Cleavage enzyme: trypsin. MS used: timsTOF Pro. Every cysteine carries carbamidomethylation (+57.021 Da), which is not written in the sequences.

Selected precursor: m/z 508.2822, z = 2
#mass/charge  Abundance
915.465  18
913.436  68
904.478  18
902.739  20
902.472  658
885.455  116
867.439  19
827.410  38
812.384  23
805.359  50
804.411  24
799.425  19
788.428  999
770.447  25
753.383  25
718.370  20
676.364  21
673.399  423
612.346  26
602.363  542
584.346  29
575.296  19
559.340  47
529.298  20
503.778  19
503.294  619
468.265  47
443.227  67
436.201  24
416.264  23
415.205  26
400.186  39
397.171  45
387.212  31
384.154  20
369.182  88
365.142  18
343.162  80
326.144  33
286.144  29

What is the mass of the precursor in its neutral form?
1014.550 Da [(m/z − 1.00728) × 2].

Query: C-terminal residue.
It is arginine (R).

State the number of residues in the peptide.
Number of residues: 9.

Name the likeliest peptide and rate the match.
LNDAVSLQR (0.99)

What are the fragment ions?
416.264	y3
503.294	y4
602.363	y5
673.399	y6
788.428	y7
902.472	y8
343.162	b3
443.227	y8-NH3^2+
397.171	b4-NH3
400.186	int(NDAV)

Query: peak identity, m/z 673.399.
At m/z 673.399 the ion is y6, which denotes the last 6 residues (AVSLQR), charge 1+.

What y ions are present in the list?
y3, y4, y5, y6, y7 and y8.